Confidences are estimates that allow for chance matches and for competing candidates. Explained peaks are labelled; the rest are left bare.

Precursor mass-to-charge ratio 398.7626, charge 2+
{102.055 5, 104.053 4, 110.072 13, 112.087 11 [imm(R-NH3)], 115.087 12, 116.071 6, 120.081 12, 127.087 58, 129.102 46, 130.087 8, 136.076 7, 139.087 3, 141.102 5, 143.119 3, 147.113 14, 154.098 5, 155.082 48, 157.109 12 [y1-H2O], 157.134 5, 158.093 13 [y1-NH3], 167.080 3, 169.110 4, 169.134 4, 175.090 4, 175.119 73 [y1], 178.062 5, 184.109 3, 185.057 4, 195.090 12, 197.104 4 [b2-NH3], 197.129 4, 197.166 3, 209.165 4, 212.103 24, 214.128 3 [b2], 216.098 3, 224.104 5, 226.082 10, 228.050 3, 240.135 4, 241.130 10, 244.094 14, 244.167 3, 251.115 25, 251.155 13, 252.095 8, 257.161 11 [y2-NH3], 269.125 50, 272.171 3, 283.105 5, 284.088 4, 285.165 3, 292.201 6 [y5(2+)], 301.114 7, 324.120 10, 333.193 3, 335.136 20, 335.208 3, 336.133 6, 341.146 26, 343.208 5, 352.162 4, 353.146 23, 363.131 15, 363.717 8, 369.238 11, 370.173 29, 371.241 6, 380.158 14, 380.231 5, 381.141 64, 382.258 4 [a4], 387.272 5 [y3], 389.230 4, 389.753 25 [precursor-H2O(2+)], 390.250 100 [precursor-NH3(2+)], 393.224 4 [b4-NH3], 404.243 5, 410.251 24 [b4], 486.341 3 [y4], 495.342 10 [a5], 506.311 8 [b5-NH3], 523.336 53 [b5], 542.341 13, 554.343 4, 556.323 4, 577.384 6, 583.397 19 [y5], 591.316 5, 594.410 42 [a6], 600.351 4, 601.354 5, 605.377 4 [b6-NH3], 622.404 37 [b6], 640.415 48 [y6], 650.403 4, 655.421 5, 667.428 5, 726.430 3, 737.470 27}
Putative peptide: RGPVLVR
Match probability: 99%
Formula: C35H65N13O8
Precursor error: +3.4 ppm
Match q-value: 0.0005
Protein: Large ribosomal subunit protein eL32 (rpl32e, Q6LXD6)
Precursor neutral mass: 795.511 Da
Cleavage: one end was not made by the enzyme
Order not shown by the fragments: none

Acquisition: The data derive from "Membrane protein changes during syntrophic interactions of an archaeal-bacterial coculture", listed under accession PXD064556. Species in the dataset: Nitratidesulfovibrio vulgaris str. Hildenborough and Methanococcus maripaludis S2. Sample conditions: treatment: monoculture; material: whole cells; medium: CCMA medium, anaerobic, 37 °C; time: stationary phase. The digesting enzyme was trypsin. Instrument used: Orbitrap Exploris 480. Fragmentation used: HCD.